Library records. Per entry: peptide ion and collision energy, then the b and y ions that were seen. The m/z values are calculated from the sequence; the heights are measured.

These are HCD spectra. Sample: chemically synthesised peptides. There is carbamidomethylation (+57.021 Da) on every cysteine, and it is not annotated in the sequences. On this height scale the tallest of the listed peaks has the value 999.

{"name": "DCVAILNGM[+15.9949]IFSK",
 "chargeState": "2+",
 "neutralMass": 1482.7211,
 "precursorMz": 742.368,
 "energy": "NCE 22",
 "peakList": [[147.113,135,"y_1"],[234.145,124,"y_2"],[276.065,291,"b_2"],[375.133,290,"b_3"],[381.213,156,"y_3"],[446.170,675,"b_4"],[559.254,369,"b_5"],[672.339,186,"b_6"],[698.354,152,"y_6"],[812.397,490,"y_7"],[925.481,999,"y_8"],[1038.565,345,"y_9"],[1109.602,542,"y_10"],[1208.671,110,"y_11"],[1250.591,114,"b_11"]]}

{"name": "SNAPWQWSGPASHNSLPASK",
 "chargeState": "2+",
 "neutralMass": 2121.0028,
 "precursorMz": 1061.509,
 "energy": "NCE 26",
 "peakList": [[147.113,45,"y_1"],[202.082,62,"b_2"],[234.145,111,"y_2"],[402.235,999,"y_4"],[515.319,82,"y_5"],[556.251,59,"b_5"],[602.351,70,"y_6"],[684.310,166,"b_6"],[716.394,87,"y_7"],[870.389,160,"b_7"],[925.453,680,"y_17²⁺"],[960.971,143,"y_18²⁺"],[1108.575,182,"y_11"],[1165.596,292,"y_12"],[1252.628,331,"y_13"],[1438.707,277,"y_14"],[1566.766,68,"y_15"],[1720.783,258,"b_16"],[1752.845,51,"y_16"]]}

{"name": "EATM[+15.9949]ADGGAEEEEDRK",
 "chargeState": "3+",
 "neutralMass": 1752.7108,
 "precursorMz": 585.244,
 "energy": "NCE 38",
 "peakList": [[147.113,145,"y_1"],[201.087,375,"b_2"],[303.214,682,"y_2"],[338.667,80,"y_5²⁺"],[403.188,83,"y_6²⁺"],[418.241,421,"y_3"],[467.709,88,"y_7²⁺"],[503.228,129,"y_8²⁺"],[531.739,172,"y_9²⁺"],[547.283,594,"y_4"],[560.249,642,"y_10²⁺"],[617.763,331,"y_11²⁺"],[653.281,673,"y_12²⁺"],[676.326,999,"y_5"],[726.799,105,"y_13²⁺"],[805.369,984,"y_6"],[934.411,662,"y_7"],[1005.448,208,"y_8"],[1062.470,218,"y_9"],[1119.491,354,"y_10"],[1234.518,175,"y_11"],[1305.555,145,"y_12"]]}

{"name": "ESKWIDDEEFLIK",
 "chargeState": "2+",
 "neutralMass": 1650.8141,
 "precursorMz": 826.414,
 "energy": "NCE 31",
 "peakList": [[147.113,673,"y_1"],[217.082,45,"b_2"],[260.197,660,"y_2"],[345.177,283,"b_3"],[373.281,310,"y_3"],[520.349,346,"y_4"],[531.256,696,"b_4"],[566.743,54,"b_9²⁺"],[644.340,192,"b_5"],[649.392,150,"y_5"],[718.377,334,"y_11²⁺"],[759.367,74,"b_6"],[761.893,97,"y_12²⁺"],[778.435,227,"y_6"],[874.394,35,"b_7"],[893.461,309,"y_7"],[1003.437,51,"b_8"],[1008.488,953,"y_8"],[1121.573,999,"y_9"],[1132.479,139,"b_9"],[1279.548,105,"b_10"],[1307.652,750,"y_10"],[1392.632,89,"b_11"],[1435.747,34,"y_11"]]}

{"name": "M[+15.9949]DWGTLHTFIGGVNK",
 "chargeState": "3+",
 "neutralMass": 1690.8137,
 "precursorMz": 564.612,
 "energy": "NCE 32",
 "peakList": [[147.113,360,"y_1"],[261.156,645,"y_2"],[263.070,642,"b_2"],[294.179,21,"y_6²⁺"],[360.224,74,"y_3"],[417.246,120,"y_4"],[418.237,26,"y_8²⁺"],[429.184,58,"b_7²⁺"],[449.149,238,"b_3"],[474.267,772,"y_5"],[479.708,60,"b_8²⁺"],[486.767,480,"y_9²⁺"],[506.170,25,"b_4"],[553.242,33,"b_9²⁺"],[587.351,469,"y_6"],[593.833,134,"y_11²⁺"],[622.343,999,"y_12²⁺"],[638.295,82,"b_11²⁺"],[715.383,537,"y_13²⁺"],[720.302,28,"b_6"],[734.420,504,"y_7"],[772.896,271,"y_14²⁺"],[835.467,726,"y_8"],[972.526,242,"y_9"],[1085.610,58,"y_10"],[1105.477,27,"b_9"],[1243.679,50,"y_12"]]}